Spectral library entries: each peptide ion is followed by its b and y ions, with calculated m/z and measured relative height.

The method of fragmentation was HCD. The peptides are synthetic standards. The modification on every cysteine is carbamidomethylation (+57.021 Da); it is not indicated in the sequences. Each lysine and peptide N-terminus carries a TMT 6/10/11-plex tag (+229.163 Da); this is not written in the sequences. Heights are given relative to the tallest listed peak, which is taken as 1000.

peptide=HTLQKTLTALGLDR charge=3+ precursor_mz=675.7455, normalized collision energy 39
175.1190(1000) (y1)
290.1459(43) (y2)
367.2291(304) (b1)
460.2514(109) (y4)
468.2768(152) (b2)
533.8423(152) (b5++)
573.3355(87) (y5)
581.3608(87) (b3)
584.3661(174) (b6++)
640.9082(174) (b7++)
644.3726(109) (y6)
658.9086(109) (y10++)
691.4320(239) (b8++)
709.4194(87) (b4)
722.9379(109) (y11++)
726.9506(239) (b9++)
745.4203(130) (y7)
779.4799(130) (y12++)
783.4926(109) (b10++)
812.0034(152) (b11++)
830.0038(326) (y13++)
858.5043(87) (y8)
926.0588(283) (b13++)
959.5520(109) (y9)
1316.8099(22) (y10)

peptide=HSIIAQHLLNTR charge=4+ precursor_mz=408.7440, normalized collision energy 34
175.1190(160) (y1)
184.1182(200) (b1++)
227.6342(170) (b2++)
276.1666(70) (y2)
284.1762(100) (b3++)
339.5328(30) (b7+++)
340.7183(180) (b4++)
367.2291(550) (b1)
376.2368(80) (b5++)
377.2219(390) (y6++)
390.2096(330) (y3)
440.2661(50) (b6++)
441.2512(40) (y7++)
454.2611(660) (b2)
476.7698(190) (y8++)
503.2936(1000) (y4)
508.7956(30) (b7++)
533.3118(120) (y9++)
567.3452(340) (b3)
616.3777(690) (y5)
680.4293(110) (b4)
751.4664(180) (b5)
753.4366(380) (y6)
879.5250(130) (b6)
881.4952(80) (y7)
952.5323(90) (y8)

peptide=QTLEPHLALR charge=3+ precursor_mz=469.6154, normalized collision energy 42
175.1190(650) (y1)
288.2030(70) (y2)
305.1952(340) (y5++)
353.7216(40) (y6++)
358.2288(500) (b1)
359.2401(450) (y3)
459.2765(1000) (b2)
468.2610(50) (b6++)
472.3242(820) (y4)
572.3605(430) (b3)
609.3831(310) (y5)
701.4031(550) (b4)
706.4359(270) (y6)
798.4559(60) (b5)
835.4785(20) (y7)

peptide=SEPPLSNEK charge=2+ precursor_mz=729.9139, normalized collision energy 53
317.2022(1000) (b1)
376.2757(350) (y1)
446.2448(510) (b2)
505.3183(110) (y2)
543.2976(210) (b3)
619.3613(80) (y3)
640.3503(20) (b4)
706.3933(170) (y4)
753.4344(20) (b5)
819.4774(40) (y5)
916.5301(50) (y6)
1013.5829(20) (y7)

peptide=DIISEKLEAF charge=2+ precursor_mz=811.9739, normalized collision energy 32
345.1971(330) (b1)
458.2812(240) (b2)
571.3653(270) (b3)
572.8525(230) (b6++)
629.3946(280) (b7++)
658.3973(90) (b4)
693.9159(1000) (b8++)
729.4344(580) (b9++)
787.4399(160) (b5)
836.5079(150) (y5)
965.5505(50) (y6)
1052.5825(270) (y7)
1165.6666(170) (y8)
1278.7506(120) (y9)

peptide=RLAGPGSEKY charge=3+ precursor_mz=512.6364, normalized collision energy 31
182.0812(180) (y1)
193.6393(170) (b1++)
314.2106(210) (b4++)
362.7370(130) (b5++)
386.2713(70) (b1)
391.2477(90) (b6++)
434.7637(200) (b7++)
455.2476(360) (y6++)
483.7583(90) (y7++)
499.2850(470) (b8++)
539.3391(1000) (y2)
570.3925(100) (b3)
627.4139(210) (b4)
668.3817(540) (y3)
755.4137(480) (y4)
812.4351(810) (y5)
868.5202(60) (b7)
909.4879(290) (y6)
966.5094(110) (y7)
997.5628(140) (b8)
1037.5465(120) (y8)
1150.6306(80) (y9)

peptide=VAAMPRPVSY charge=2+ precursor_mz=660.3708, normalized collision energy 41
182.0812(100) (y1)
269.1132(130) (y2)
329.2386(340) (b1)
368.1816(80) (y3)
400.2757(360) (b2)
428.2572(180) (b6++)
465.2344(260) (y4)
471.3128(970) (b3)
476.7836(20) (b7++)
526.3178(30) (b8++)
569.8339(30) (b9++)
602.3533(1000) (b4)
621.3355(10) (y5)
699.4061(50) (b5)
718.3882(240) (y6)
849.4287(90) (y7)
920.4658(160) (y8)
991.5030(470) (y9)

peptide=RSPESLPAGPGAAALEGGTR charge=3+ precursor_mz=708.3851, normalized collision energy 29
175.1190(100) (y1)
237.1553(20) (b2++)
276.1666(20) (y2)
333.1881(20) (y3)
350.2030(200) (b4++)
386.2713(60) (b1)
390.2096(450) (y4)
393.7190(410) (b5++)
450.2610(670) (b6++)
473.3033(40) (b2)
498.7874(620) (b7++)
500.2645(530) (y11++)
519.2521(290) (y5)
528.7753(230) (y12++)
534.3060(670) (b8++)
562.8167(1000) (b9++)
564.2938(20) (y13++)
611.3431(90) (b10++)
612.8202(860) (y14++)
632.3362(370) (y6)
639.8538(460) (b11++)
669.3622(50) (y15++)
675.3724(490) (b12++)
699.3987(100) (b4)
703.3734(650) (y7)
710.8909(370) (b13++)
746.4095(280) (b14++)
774.4105(820) (y8)
786.4307(200) (b5)
802.9515(110) (b15++)
845.4476(280) (y9)
867.4728(210) (b16++)
899.5148(910) (b6)
902.4690(570) (y10)
924.4943(40) (b18++)
975.0181(30) (b19++)
999.5218(920) (y11)
1056.5432(820) (y12)
1067.6046(340) (b8)
1124.6261(560) (b9)
1127.5803(510) (y13)
1224.6332(700) (y14)
1278.7003(20) (b11)
1337.7172(30) (y15)
1349.7374(20) (b12)
1424.7493(60) (y16)
1650.8446(20) (y18)